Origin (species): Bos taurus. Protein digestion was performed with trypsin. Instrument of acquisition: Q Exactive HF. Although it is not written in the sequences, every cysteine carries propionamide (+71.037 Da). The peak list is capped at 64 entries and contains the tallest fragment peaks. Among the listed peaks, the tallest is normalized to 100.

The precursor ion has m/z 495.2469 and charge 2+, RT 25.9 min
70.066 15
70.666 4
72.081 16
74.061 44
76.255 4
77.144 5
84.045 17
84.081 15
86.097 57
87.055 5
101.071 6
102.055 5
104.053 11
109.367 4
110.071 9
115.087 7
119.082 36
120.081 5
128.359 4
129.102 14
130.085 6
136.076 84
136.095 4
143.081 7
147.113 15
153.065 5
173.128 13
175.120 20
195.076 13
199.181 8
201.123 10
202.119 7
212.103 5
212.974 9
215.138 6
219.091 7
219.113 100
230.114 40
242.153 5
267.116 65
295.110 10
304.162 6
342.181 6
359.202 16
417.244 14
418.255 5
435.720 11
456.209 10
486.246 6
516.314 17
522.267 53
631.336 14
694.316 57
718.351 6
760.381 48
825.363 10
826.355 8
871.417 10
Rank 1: TQEDVLER
Confidence in the match: confident, 99%
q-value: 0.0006 | Taxon: Bos taurus | Neutral mass: 988.479 Da | Stretches of unproven order: T1-Q2
Annotation: 175.12 is y1; 304.16 is y2; 417.24 is y3; 516.31 is y4; 631.34 is y5; 760.38 is y6; 230.11 is b2; 871.42 is y7-17; 435.72 is y7-18(2+); 212.10 is b2-18; 74.06 is a1; 202.12 is a2; 486.25 is prec-18(2+); 72.08 is immonium V; 84.05 is immonium E-18; 86.10 is immonium L/I; 101.07 is immonium Q; 102.06 is immonium E